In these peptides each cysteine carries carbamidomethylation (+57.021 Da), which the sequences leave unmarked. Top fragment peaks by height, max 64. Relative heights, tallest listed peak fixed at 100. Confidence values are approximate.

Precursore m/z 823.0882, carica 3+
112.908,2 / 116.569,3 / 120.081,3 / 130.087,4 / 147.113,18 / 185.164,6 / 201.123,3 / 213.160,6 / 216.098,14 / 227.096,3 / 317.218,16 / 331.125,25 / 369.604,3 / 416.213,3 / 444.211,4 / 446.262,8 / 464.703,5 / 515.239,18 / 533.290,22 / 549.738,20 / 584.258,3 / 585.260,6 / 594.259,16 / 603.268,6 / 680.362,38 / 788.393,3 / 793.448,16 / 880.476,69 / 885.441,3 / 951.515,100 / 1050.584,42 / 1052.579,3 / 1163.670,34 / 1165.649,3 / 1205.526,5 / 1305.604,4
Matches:
- TNDLAGDGTTTSAVLVASIFSEGIK - 0.99
Modifications: none
Precursor error: -2.5 ppm
Bonds covered: 14 of 24
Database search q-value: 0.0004
Protein's organism: Trypanosoma brucei
Precursor neutral mass: 2466.243 Da
Order not fixed by the main ion series: T1-N2, A5-A13, G23-I24
Peak annotations: Imm-F at 120.081, y1-NH3 at 130.087, y1 at 147.113, internal-VL-CO at 185.164, internal-SI at 201.123, internal-VL at 213.160, b2 at 216.098, y3 at 317.218, b3 at 331.125, a4 at 416.213, b4 at 444.211, y4 at 446.262, y5 at 533.290, y6 at 680.362, y7 at 793.448, y8 at 880.476, y9 at 951.515, y10 at 1050.584, y11 at 1163.670, b13 at 1205.526

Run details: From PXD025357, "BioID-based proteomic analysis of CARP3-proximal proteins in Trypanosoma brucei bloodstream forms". The sample derives from Trypanosoma brucei. Experimental condition: material: cells; time: bloodstream form. Enzyme used for proteolysis: trypsin. The instrument in this experiment was Q Exactive. Multiply charged fragments may be listed at their singly charged m/z, since the data were charge-deconvoluted.